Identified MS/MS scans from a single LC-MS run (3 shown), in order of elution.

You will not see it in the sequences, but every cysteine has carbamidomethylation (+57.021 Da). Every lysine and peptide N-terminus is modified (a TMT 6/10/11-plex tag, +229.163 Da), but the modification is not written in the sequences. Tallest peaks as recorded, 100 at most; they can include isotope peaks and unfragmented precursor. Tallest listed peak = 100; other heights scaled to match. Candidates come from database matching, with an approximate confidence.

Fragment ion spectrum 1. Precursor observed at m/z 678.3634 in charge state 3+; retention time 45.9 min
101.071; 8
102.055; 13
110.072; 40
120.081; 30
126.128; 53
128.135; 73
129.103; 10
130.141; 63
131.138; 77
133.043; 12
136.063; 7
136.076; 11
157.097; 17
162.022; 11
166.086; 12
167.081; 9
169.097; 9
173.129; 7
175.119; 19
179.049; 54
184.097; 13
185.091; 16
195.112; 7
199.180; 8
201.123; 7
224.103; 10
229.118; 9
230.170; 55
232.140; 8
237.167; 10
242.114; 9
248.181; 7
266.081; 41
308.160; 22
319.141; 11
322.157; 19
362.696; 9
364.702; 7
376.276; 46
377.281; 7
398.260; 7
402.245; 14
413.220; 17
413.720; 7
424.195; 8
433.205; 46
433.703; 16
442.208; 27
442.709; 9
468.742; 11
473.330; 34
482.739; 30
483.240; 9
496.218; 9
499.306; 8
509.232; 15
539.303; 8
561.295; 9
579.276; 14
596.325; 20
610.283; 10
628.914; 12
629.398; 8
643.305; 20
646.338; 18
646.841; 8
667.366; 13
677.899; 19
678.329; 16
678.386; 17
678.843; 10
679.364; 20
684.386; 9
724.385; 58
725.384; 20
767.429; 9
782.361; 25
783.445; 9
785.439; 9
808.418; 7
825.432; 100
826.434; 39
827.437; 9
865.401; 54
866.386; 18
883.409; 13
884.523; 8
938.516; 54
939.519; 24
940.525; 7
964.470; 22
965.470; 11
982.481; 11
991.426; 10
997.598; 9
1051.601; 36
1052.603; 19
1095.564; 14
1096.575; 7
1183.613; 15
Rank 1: S[+79.9663]VTGQTVLITGAGHGIGR
Probability: 95%
Error: +0.7 ppm; Matched intensity: 56%; Source protein: 17-beta-hydroxysteroid dehydrogenase 13 (Hsd17b13, Q8VCR2); Observed mass: 2032.068 Da; Order not fixed by the main ion series: S1-Q5, G15-I16
Annotation: 101.07 -> immonium Q | 110.07 -> immonium H | 126.13 -> reporter | 128.14 -> reporter | 130.14 -> reporter | 131.14 -> reporter | 173.13 -> internal-VT-CO | 175.12 -> y1 | 201.12 -> internal-VT | 230.17 -> whole tag | 232.14 -> y2 | 362.70 -> y8++ | 398.26 -> b2-H3PO4 | 402.25 -> y4 | 413.22 -> y9++ | 413.72 -> y9++ 13C | 499.31 -> b3-H3PO4 | 539.30 -> y5 | 579.28 -> b3-H2O | 596.33 -> y6 | 667.37 -> y7 | 684.39 -> b5-H3PO4 | 724.39 -> y8 | 725.38 -> y8 13C | 767.43 -> b14-H3PO4++ | 782.36 -> b5 | 785.44 -> b6-H3PO4 | 825.43 -> y9 | 826.43 -> y9 13C | 827.44 -> y9 13C2 | 865.40 -> b6-H2O | 866.39 -> b6-NH3 | 883.41 -> b6 | 938.52 -> y10 | 939.52 -> y10 13C | 940.53 -> y10 13C2 | 964.47 -> b7-H2O | 965.47 -> b7-H2O 13C | 982.48 -> b7 | 1051.60 -> y11 | 1052.60 -> y11 13C | 1095.56 -> b8 | 1096.58 -> b8 13C

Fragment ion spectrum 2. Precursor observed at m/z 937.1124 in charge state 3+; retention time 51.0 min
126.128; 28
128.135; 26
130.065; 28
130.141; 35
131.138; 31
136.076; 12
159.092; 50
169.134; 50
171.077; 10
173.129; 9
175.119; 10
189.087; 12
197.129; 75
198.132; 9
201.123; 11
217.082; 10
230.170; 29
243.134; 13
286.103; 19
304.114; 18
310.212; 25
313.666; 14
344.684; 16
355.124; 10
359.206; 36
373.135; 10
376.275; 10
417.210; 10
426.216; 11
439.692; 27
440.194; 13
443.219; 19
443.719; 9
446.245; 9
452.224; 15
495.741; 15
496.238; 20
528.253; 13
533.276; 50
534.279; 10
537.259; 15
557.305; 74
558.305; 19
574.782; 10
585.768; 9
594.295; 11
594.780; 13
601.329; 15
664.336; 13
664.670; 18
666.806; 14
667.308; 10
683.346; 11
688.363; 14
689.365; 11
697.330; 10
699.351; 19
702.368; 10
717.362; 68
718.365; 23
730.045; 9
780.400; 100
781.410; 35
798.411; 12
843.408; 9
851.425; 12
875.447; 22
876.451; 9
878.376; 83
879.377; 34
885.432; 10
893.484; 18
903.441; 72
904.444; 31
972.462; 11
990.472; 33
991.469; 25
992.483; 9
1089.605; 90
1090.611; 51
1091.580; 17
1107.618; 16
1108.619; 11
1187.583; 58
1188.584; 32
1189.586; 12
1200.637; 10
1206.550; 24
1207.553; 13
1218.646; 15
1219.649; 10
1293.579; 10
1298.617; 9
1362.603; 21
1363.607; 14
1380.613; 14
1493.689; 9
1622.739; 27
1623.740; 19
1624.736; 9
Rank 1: ESSPSWSTDSSLEPVLPGS[+79.9663]PTPSR
Probability: 98%
Error: +3.4 ppm; Matched intensity: 80%; Source protein: LIM domain-containing protein 1 (Limd1, Q9QXD8); Observed mass: 2808.315 Da; Order not fixed by the main ion series: E1-S2, P4-S5, T8-D9, P14-V15, P17-S19, P20-S23
Annotation: 126.13 -> reporter | 128.14 -> reporter | 130.14 -> reporter | 131.14 -> reporter | 159.09 -> immonium W | 169.13 -> internal-PV-CO | 171.08 -> internal-ST-H2O | 173.13 -> internal-SL-CO | 175.12 -> y1 | 189.09 -> internal-ST | 197.13 -> internal-PV | 198.13 -> internal-PV 13C | 201.12 -> internal-SL | 217.08 -> internal-TD | 230.17 -> whole tag | 243.13 -> internal-LE | 286.10 -> internal-STD-H2O | 304.11 -> internal-STD | 310.21 -> internal-PVL | 313.67 -> y6-H3PO4++ | 439.69 -> y8++ | 440.19 -> y8++ 13C | 446.25 -> b2 | 496.24 -> y9++ | 533.28 -> b3 | 534.28 -> b3 13C | 537.26 -> y10-NH3++ | 557.31 -> y5 | 558.31 -> y5 13C | 594.30 -> y11++ | 683.35 -> y7-H3PO4 | 689.37 -> a5 | 699.35 -> b5-H2O | 717.36 -> b5 | 718.37 -> b5 13C | 780.40 -> y8-H3PO4 | 781.41 -> y8-H3PO4 13C | 875.45 -> a6 | 876.45 -> a6 13C | 878.38 -> y8 | 879.38 -> y8 13C | 885.43 -> b6-H2O | 893.48 -> y9-H3PO4 | 903.44 -> b6 | 904.44 -> b6 13C | 972.46 -> b7-H2O | 990.47 -> b7 | 991.47 -> b7 13C | 1089.61 -> y11-H3PO4 | 1090.61 -> y11-H3PO4 13C | 1187.58 -> y11 | 1188.58 -> y11 13C | 1189.59 -> y11 13C2 | 1206.55 -> b9 | 1207.55 -> b9 13C | 1218.65 -> y12-H3PO4 | 1219.65 -> y12-H3PO4 13C | 1293.58 -> b10 | 1298.62 -> y12-H2O | 1362.60 -> b11-H2O | 1363.61 -> b11-H2O 13C | 1380.61 -> b11 | 1493.69 -> b12 | 1622.74 -> b13 | 1623.74 -> b13 13C | 1624.74 -> b13 13C2

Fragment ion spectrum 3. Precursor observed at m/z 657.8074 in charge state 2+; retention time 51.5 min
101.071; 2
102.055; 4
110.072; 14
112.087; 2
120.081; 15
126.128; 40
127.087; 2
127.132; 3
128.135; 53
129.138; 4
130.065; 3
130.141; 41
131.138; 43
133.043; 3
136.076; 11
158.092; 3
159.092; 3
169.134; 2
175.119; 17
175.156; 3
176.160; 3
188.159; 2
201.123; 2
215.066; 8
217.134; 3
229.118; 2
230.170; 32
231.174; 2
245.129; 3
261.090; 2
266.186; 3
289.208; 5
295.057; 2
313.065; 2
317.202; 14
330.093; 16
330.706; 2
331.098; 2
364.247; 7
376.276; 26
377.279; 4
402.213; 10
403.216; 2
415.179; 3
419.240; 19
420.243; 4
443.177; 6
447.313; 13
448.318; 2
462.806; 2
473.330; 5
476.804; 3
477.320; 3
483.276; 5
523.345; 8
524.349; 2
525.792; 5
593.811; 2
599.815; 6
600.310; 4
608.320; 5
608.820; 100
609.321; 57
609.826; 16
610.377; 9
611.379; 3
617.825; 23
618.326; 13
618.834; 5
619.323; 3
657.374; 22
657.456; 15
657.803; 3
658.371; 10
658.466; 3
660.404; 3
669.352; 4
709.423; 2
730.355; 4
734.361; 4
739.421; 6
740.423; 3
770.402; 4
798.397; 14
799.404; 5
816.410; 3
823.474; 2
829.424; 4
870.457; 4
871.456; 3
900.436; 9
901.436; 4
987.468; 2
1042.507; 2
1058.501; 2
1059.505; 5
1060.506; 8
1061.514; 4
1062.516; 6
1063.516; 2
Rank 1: SPS[+79.9663]WEPFR
Probability: 98%
Error: -0.5 ppm; Matched intensity: 59%; Source protein: Heat shock protein beta-1 (Hspb1, P14602); Observed mass: 1313.600 Da; Order not fixed by the main ion series: P2-S3, W4-E5, P6-F7
Annotation: 102.06 -> immonium E | 112.09 -> immonium R-NH3 | 120.08 -> immonium F | 126.13 -> reporter | 127.13 -> reporter | 128.14 -> reporter | 129.14 -> reporter | 130.14 -> reporter | 131.14 -> reporter | 158.09 -> y1-NH3 | 159.09 -> immonium W | 175.12 -> y1 | 230.17 -> whole tag | 231.17 -> whole tag 13C | 289.21 -> a1 | 317.20 -> b1 | 402.21 -> y3-NH3 | 403.22 -> y3-NH3 13C | 419.24 -> y3 | 420.24 -> y3 13C | 483.28 -> b3-H3PO4 | 608.82 -> parent-H3PO4++ | 609.32 -> parent-H3PO4++ 13C | 609.83 -> parent-H3PO4++ 13C2 | 669.35 -> b4-H3PO4 | 734.36 -> y5 | 798.40 -> b5-H3PO4 | 799.40 -> b5-H3PO4 13C | 900.44 -> y7-H3PO4 | 901.44 -> y7-H3PO4 13C

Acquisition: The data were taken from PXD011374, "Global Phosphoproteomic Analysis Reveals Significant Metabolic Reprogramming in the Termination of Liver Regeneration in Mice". Sample: Mus musculus. Liver lysed in 8 M urea, reduced, alkylated and trypsin-digested. Peptides TMT-labelled and pooled, fractionated by high-pH reverse-phase HPLC into 12 fractions, IMAC phosphopeptide enrichment, then LC-MS/MS on a Q Exactive Plus. Sample conditions: material: liver; extract: phosphopeptides (IMAC enrichment). Proteins were digested with trypsin. Instrument used: Q Exactive Plus. Fragmentation used: HCD.